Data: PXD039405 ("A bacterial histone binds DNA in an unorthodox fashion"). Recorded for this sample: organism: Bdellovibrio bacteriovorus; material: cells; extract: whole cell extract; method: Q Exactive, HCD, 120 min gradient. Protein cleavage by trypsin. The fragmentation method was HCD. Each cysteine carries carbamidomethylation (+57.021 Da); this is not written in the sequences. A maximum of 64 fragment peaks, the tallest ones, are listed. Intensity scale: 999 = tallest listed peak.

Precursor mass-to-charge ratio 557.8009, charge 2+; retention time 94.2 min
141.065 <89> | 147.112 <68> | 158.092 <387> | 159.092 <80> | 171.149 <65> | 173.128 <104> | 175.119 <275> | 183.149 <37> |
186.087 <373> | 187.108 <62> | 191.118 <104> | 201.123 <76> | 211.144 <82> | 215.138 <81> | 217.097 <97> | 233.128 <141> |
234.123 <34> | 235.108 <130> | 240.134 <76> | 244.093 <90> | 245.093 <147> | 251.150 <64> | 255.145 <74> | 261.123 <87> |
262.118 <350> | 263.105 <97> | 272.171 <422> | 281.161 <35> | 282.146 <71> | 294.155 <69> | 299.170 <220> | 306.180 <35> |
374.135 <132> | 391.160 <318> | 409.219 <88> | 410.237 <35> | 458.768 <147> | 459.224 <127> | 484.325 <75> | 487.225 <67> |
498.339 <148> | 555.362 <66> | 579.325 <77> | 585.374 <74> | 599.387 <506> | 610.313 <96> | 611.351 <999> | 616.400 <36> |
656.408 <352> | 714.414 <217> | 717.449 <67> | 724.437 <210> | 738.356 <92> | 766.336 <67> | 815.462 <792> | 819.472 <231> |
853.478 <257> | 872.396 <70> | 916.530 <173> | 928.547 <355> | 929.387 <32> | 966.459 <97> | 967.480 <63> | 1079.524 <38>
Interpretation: FNELPLEPR 0.95
Modified residues: none | Calculated monoisotopic mass: 1113.5819 Da | Explained intensity: 36% | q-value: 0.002 | Precursor neutral mass: 1113.587 Da | Residues whose order the peaks leave open: F1-N2, P5-E7
Peak annotations:
141.065 <89> (?) | 147.112 <68> (?) | 158.092 <387> (y1-NH3+) | 159.092 <80> (?) | 171.149 <65> (?) | 173.128 <104> (?) | 175.119 <275> (y1+) | 183.149 <37> (?) |
186.087 <373> (?) | 187.108 <62> (?) | 191.118 <104> (?) | 201.123 <76> (?) | 211.144 <82> (?) | 215.138 <81> (?) | 217.097 <97> (?) | 233.128 <141> (?) |
234.123 <34> (a2+) | 235.108 <130> (?) | 240.134 <76> (?) | 244.093 <90> (?) | 245.093 <147> (b2-NH3+) | 251.150 <64> (?) | 255.145 <74> (y2-NH3+) | 261.123 <87> (?) |
262.118 <350> (b2+) | 263.105 <97> (?) | 272.171 <422> (y2+) | 281.161 <35> (?) | 282.146 <71> (?) | 294.155 <69> (?) | 299.170 <220> (?) | 306.180 <35> (y5++) |
374.135 <132> (b3-NH3+) | 391.160 <318> (b3+) | 409.219 <88> (?) | 410.237 <35> (?) | 458.768 <147> (?) | 459.224 <127> (?) | 484.325 <75> (?) | 487.225 <67> (?) |
498.339 <148> (?) | 555.362 <66> (?) | 579.325 <77> (?) | 585.374 <74> (?) | 599.387 <506> (?) | 610.313 <96> (?) | 611.351 <999> (y5+) | 616.400 <36> (?) |
656.408 <352> (?) | 714.414 <217> (?) | 717.449 <67> (?) | 724.437 <210> (y6+) | 738.356 <92> (?) | 766.336 <67> (?) | 815.462 <792> (?) | 819.472 <231> (?) |
853.478 <257> (y7+) | 872.396 <70> (?) | 916.530 <173> (?) | 928.547 <355> (?) | 929.387 <32> (?) | 966.459 <97> (?) | 967.480 <63> (?) | 1079.524 <38> (?)